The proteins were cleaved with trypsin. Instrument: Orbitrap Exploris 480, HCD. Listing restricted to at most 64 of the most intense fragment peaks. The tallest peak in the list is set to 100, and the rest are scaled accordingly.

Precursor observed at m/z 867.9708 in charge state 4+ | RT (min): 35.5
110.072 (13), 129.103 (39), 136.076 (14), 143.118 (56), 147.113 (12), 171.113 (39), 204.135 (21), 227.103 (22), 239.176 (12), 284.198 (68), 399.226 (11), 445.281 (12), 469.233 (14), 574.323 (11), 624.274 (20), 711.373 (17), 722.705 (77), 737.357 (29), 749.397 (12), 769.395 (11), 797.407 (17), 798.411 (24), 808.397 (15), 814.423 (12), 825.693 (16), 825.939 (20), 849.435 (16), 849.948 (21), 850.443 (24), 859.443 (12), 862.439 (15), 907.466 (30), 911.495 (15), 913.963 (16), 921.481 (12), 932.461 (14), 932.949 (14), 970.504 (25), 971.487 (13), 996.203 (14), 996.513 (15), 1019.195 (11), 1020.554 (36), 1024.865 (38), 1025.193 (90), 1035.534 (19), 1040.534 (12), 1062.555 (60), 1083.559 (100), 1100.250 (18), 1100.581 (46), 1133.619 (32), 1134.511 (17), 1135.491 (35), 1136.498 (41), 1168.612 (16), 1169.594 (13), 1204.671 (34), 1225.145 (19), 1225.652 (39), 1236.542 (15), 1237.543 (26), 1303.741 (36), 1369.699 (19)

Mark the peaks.
- y1, 147.113
- y2, 204.135
- y5, 445.281
- y6, 574.323
- y7, 711.373
- y8, 798.411
- y9, 911.495
- y10, 1040.534
- y13, 1369.699
- y14++, 749.397
- y16++, 849.435
- y17++, 913.963
- y18++, 970.504
- y20++, 1083.559
- y20+++, 722.705
- y22++, 1168.612
- y23++, 1225.145
- y29+++, 1024.865
- y30+++, 1062.555
- y31+++, 1100.250
- b2, 171.113
- b3, 284.198
- b9, 907.466
- b10, 1020.554
- b11, 1133.619
- b12, 1204.671
- b13, 1303.741
- y1-H2O, 129.103
- a2, 143.118
- int PE, 227.103
- int PELE, 469.233
- imm H, 110.072
- y29+++ iso1, 1025.193
- y31+++ iso1, 1100.581
- y23++ iso1, 1225.652

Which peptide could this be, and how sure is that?
GLILSNDGHILAVPELEAEKTDLELSHEAAVGK [90%]

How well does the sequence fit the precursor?
The computed m/z is 867.9610; the error is therefore +11.3 ppm.

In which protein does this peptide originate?
SUF system FeS cluster assembly SufBD core domain-containing protein (MMP1169, Q6LY24, Methanococcus maripaludis), residues 321 to 353.

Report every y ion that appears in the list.
y1, y2, y5, y6, y7, y8, y9, y10, y13, y14, y16, y17, y18, y20, y22, y23, y29, y30 and y31.

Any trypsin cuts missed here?
Count: 1. Location: after K20.